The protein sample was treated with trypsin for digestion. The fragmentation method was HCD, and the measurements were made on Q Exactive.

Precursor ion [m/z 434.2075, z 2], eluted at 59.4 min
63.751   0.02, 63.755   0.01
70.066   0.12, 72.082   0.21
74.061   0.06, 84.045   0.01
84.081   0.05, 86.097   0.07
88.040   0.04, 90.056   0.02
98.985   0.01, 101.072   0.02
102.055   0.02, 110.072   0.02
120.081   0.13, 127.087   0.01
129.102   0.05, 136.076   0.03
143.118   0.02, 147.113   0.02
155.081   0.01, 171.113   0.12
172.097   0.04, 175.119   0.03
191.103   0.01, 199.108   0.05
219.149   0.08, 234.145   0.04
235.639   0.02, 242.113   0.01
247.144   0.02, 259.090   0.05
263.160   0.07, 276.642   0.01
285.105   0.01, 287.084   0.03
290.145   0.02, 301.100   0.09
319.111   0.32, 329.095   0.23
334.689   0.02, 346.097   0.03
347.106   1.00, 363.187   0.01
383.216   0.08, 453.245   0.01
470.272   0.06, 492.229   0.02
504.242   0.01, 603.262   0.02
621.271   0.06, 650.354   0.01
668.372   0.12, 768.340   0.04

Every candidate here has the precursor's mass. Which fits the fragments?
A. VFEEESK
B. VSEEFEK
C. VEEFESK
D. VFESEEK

VFEEESK, choice A. Totals of matched b and y ions: 7 for A, 3 for B, 4 for C and 5 for D.

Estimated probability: 0.99
Identified fragments: 72.082: imm(V), 84.045: imm(E-H2O), 84.081: imm(K-NH3), 102.055: imm(E), 120.081: imm(F), 129.102: y1-H2O, 147.113: y1, 219.149: a2, 234.145: y2, 247.144: b2, 363.187: y3, 492.229: y4, 603.262: y5-H2O, 621.271: y5, 768.340: y6